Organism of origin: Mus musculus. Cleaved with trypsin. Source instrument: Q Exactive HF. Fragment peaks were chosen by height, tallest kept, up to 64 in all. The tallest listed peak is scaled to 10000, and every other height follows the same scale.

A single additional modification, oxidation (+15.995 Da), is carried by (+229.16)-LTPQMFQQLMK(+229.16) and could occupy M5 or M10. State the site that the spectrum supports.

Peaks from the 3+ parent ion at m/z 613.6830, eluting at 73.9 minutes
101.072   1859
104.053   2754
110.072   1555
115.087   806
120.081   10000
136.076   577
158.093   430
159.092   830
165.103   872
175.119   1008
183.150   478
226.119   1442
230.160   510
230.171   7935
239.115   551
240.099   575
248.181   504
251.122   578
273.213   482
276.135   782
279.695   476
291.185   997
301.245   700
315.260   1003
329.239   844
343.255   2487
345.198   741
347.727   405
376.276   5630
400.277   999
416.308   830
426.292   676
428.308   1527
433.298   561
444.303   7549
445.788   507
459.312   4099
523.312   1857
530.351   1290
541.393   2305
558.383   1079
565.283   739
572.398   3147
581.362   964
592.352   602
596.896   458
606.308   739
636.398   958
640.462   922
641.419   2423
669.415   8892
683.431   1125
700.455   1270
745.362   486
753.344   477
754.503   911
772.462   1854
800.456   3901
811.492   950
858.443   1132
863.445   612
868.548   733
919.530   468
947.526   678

Putting the modification on M10 matches y2 at 523.312, y3 at 636.398 and b5 at 800.456; putting it on M5 does not. M10 is the site: (+229.16)-LTPQMFQQLM(+15.99)K(+229.16).

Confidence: firm, 99%
Assignments:
101.072  imm(Q)
104.053  imm(M)
120.081  imm(F)
226.119  internal PQ
230.171  whole tag
276.135  internal FQ
315.260  a1
343.255  b1
376.276  y1
416.308  a2
426.292  b2-H2O
444.303  b2
459.312  y2-CH4SO
523.312  y2
572.398  y3-CH4SO
592.352  precursor-CH4SO(3+)
636.398  y3
641.419  a4
669.415  b4
700.455  y4-CH4SO
772.462  a5
800.456  b5
919.530  a6
947.526  b6